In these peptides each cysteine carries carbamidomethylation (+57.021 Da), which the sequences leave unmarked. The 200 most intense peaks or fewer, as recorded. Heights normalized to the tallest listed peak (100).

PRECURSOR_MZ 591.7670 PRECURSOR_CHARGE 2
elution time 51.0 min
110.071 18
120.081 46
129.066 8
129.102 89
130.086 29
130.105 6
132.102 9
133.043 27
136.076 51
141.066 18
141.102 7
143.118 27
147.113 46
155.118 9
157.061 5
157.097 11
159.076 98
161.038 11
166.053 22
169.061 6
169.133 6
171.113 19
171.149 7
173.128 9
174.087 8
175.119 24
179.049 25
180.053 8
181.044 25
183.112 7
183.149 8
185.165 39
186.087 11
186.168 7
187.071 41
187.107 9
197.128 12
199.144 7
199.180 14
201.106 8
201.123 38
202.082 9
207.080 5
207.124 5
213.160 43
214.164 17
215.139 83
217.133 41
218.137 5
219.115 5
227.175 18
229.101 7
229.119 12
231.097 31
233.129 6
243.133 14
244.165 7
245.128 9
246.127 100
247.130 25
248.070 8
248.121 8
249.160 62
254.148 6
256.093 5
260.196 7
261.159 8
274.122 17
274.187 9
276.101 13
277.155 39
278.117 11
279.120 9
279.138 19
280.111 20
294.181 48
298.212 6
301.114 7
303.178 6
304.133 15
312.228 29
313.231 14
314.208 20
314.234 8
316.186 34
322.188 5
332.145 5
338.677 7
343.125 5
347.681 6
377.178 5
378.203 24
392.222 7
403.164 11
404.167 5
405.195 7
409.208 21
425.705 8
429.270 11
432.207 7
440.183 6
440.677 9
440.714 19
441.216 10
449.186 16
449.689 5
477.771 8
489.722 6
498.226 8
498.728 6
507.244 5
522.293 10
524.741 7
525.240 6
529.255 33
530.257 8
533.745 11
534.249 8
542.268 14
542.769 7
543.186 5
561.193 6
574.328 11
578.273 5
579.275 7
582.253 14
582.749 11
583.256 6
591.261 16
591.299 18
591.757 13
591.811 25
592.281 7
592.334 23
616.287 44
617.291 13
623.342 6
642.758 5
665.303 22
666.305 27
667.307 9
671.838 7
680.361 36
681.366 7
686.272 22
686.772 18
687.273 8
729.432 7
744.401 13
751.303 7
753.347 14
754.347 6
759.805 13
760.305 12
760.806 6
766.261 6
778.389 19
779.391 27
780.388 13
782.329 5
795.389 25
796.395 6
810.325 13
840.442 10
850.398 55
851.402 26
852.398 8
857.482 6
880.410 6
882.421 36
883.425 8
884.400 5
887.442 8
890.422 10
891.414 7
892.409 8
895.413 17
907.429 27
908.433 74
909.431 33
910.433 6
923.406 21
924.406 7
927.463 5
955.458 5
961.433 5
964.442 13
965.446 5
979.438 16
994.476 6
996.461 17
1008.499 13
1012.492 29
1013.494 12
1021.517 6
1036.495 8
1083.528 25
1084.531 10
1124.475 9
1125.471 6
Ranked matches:
1. DANSDGTLDFK - 0.99
Monoisotopic mass: 1181.5200 Da
Bonds covered: 9 of 10
Taxon: Bos taurus
Precursor neutral mass: 1181.519 Da
Termini: one end was not made by the enzyme
Order not fixed by the main ion series: D1-A2
Peak assignments:
y1 147.113
y2 294.181
y3 409.208
y4 522.293
y5 623.342
y6 680.361
y7 795.389
y8 882.421
y9 996.461
b2 187.071
b3 301.114
y1-H2O 129.102
y1-NH3 130.086
y2-NH3 277.155
y9-NH3 979.438
b2-H2O 169.061
a2 159.076
immonium F 120.081
y1-H2O iso1 130.105
y6 iso1 681.366
y7 iso1 796.395
y8 iso1 883.425

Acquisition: Organism(s): Bos taurus. Sample conditions: material: rod outer segment membranes. Digested with trypsin. Fragmentation was carried out by HCD, with Orbitrap Exploris 480 as the instrument.